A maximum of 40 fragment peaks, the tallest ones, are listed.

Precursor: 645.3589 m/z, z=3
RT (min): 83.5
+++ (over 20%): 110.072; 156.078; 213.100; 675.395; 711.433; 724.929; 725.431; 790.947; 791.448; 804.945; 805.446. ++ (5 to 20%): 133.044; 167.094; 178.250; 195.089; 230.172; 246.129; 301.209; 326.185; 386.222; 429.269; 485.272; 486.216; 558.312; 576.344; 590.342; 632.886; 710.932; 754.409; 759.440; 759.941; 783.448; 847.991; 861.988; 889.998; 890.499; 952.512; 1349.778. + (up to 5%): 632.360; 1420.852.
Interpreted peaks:
m/z 156.08: y1 +H
m/z 213.10: y2 +G
m/z 326.19: y3 +L
m/z 486.22: y4 +C[Carbamidomethyl]
m/z 301.21: b1 +[TMT6plex]-A
m/z 429.27: b2 +Q
m/z 558.31: b3 +E
m/z 386.22: b5^2+ +GR
m/z 485.27: b7^2+ +PT
m/z 590.34: b9^2+ +PL
m/z 1349.78: b11 +LG
m/z 675.40: b11^2+
m/z 724.93: b12^2+ +V
m/z 804.95: b13^2+ +C[Carbamidomethyl]
m/z 890.00: b15^2+ +LG
m/z 195.09: y2-18
m/z 754.41: b5-17
m/z 952.51: b7-17
m/z 110.07: immonium H
m/z 133.04: immonium C(cam)
m/z 230.17: cleaved tag
m/z 725.43: b12^2+ M+1
m/z 805.45: b13^2+ M+1
m/z 890.50: b15^2+ M+1
Proposed peptides:
  [TMT6plex]-AQEGRPTPLLGVC[Carbamidomethyl]LGH, 0.99
Modifications: a TMT 6/10/11-plex tag on the N-terminus and carbamidomethylation on C13 | Monoisotopic mass: 1933.0407 Da | Mass error: +7.3 ppm | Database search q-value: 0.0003 | From protein: Glutamine amidotransferase of anthranilate synthase (Dhaf_4376, B8FVH9) | Position in protein: 73-88 | Species: Desulfitobacterium hafniense | Neutral mass: 1933.055 Da | Termini: one end was not made by the enzyme | Residues the ladder does not order: G4-R5, P6-T7, P8-L9, L10-G11

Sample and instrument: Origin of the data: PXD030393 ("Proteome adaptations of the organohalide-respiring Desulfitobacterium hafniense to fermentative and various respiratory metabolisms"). Origin (species): Desulfitobacterium hafniense DCB-2. Experimental condition: strain: DCB-2; material: cells; extract: OFF-Gel peptide fraction; fraction: 10. The proteins were cleaved with trypsin. How were the spectra acquired? On Orbitrap Fusion Lumos, using HCD.